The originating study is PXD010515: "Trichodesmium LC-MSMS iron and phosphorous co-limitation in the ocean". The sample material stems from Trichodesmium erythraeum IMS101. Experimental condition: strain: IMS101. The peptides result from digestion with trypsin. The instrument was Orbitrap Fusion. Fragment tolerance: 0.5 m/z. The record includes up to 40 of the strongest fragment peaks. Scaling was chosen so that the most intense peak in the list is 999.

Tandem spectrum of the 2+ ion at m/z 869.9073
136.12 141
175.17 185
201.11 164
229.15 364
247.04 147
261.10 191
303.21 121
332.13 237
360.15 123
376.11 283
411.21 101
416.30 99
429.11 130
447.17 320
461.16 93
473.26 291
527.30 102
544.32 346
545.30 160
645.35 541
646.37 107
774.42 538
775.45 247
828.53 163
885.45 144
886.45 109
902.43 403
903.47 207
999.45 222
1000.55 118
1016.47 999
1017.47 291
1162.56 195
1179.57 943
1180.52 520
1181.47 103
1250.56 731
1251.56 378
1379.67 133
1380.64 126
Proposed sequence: IDMEAYNQETAGLQR (prob. 0.99)
Molecular formula: C72H115N21O27S; Calculated mass: 1737.7992 Da; Explained intensity: 86%; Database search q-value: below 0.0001; Organism: Trichodesmium erythraeum; Observed mass: 1737.800 Da; Order not fixed by the main ion series: I1-D2
Identified fragments: 175.17: y(1); 303.21: y(2); 416.30: y(3); 473.26: y(4); 544.32: y(5); 645.35: y(6); 774.42: y(7); 902.43: y(8); 1016.47: y(9); 1179.57: y(10); 1250.56: y(11); 1379.67: y(12); 229.15: b(2); 360.15: b(3); 527.30: y(5)-NH3; 885.45: y(8)-NH3; 999.45: y(9)-NH3; 1162.56: y(10)-NH3; 201.11: a(2); 332.13: a(3); 461.16: a(4); 136.12: imm(Y); 545.30: y(5) isotope; 646.37: y(6) isotope; 775.45: y(7) isotope; 903.47: y(8) isotope; 1000.55: y(9)-NH3 isotope; 1017.47: y(9) isotope; 1180.52: y(10) isotope; 1251.56: y(11) isotope; 1380.64: y(12) isotope